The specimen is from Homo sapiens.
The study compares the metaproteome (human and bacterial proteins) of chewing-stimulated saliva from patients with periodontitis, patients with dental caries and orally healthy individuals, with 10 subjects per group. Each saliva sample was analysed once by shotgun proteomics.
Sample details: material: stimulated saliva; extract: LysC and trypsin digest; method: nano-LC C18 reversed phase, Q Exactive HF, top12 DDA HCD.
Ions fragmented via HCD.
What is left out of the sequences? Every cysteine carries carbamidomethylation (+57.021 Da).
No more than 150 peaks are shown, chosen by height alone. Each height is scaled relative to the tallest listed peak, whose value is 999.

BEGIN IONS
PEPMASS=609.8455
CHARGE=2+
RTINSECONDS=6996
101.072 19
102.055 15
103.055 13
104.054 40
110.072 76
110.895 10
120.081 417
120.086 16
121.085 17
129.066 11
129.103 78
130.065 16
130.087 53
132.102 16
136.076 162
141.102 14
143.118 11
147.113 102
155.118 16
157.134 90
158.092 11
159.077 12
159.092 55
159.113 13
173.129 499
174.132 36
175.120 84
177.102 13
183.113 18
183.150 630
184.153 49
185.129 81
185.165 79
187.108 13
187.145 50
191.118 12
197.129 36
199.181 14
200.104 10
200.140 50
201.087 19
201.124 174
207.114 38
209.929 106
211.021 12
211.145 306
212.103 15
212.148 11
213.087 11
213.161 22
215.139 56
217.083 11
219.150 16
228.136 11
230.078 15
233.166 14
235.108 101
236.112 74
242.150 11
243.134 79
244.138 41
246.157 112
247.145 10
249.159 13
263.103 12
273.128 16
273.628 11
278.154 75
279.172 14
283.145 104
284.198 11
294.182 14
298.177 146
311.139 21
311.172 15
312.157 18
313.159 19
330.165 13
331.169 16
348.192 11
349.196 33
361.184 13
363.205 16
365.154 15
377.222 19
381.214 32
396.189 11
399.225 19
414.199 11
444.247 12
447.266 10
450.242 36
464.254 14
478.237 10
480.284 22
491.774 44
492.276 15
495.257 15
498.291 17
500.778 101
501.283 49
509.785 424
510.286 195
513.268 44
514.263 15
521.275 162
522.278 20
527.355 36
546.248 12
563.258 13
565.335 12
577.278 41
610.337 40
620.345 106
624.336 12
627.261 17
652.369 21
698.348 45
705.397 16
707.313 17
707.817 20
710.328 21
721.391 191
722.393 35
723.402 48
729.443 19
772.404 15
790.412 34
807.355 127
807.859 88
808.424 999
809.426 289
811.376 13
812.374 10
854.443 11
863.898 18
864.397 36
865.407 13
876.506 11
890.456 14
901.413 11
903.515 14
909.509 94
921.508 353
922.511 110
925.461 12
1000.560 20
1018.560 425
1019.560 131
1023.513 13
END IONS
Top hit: SLPLSTVGSVMK
Posterior probability: 0.99
Calculated monoisotopic mass: 1217.6690 Da | Precursor error: +6.1 ppm | Intensity explained: 61% | Cleavages seen: 10 of 11 | Measured neutral mass: 1217.676 Da | Order not shown by the fragments: S1-L2
Assigned peaks: 147.113 y1; 278.154 y2; 377.222 y3; 464.254 y4; 521.275 y5; 620.345 y6; 721.391 y7; 808.424 y8; 921.508 y9; 1018.560 y10; 509.785 y10(2+); 201.124 b2; 298.177 b3; 498.291 b5; 129.103 y1-18; 130.087 y1-17; 790.412 y8-18; 500.778 y10-18(2+); 183.113 b2-18; 480.284 b5-18; 173.129 a2; 159.113 int(SV-28); 183.150 int(LP-28); 187.108 int(SV); 211.145 int(LP); 399.225 int(PLST); 104.054 M immonium; 174.132 a2+i; 184.153 int(LP-28)+i; 212.148 int(LP)+i; 501.283 y10-18(2+)+i; 510.286 y10(2+)+i; 522.278 y5+i; 722.393 y7+i; 809.426 y8+i; 922.511 y9+i; 1019.560 y10+i